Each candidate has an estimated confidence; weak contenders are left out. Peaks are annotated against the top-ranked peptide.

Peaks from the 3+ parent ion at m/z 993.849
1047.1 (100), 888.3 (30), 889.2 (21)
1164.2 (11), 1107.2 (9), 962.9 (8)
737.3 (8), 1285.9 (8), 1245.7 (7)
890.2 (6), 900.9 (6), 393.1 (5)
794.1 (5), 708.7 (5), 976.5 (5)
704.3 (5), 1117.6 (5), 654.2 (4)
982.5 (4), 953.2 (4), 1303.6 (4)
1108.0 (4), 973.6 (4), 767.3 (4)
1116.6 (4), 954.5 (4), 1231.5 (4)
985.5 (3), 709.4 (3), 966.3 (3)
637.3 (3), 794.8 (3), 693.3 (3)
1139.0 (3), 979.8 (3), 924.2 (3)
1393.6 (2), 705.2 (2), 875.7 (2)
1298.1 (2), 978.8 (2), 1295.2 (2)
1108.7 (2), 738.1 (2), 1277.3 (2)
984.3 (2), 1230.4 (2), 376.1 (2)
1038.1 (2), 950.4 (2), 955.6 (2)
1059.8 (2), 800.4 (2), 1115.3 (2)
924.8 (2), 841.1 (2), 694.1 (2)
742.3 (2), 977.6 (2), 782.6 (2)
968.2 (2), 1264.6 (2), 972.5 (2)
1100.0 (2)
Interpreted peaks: {"y3": 393.1, "y6": 704.3, "y8": 888.3, "y12": 1393.6, "b8": 1116.6, "b9": 1231.5, "b12++": 737.3, "y3-NH3": 376.1, "y6 M+1": 705.2, "y8 M+1": 889.2}
Best match: (+229.16)-GPVEEVLYDNAGLYDNLPSPTIFAR
Reliability: 90%
Molecular formula: C133[13C]4H208N31[15N]O42
Calculated monoisotopic mass: 2978.5228 Da
Intensity explained: 23%
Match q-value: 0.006
Neutral mass: 2978.525 Da

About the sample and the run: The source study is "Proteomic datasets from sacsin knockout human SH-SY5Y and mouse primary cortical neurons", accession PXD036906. Sampled organism(s): Mus musculus. Protein cleavage by trypsin. Ion dissociation was performed by CID. Fragment tolerance: 0.5 m/z.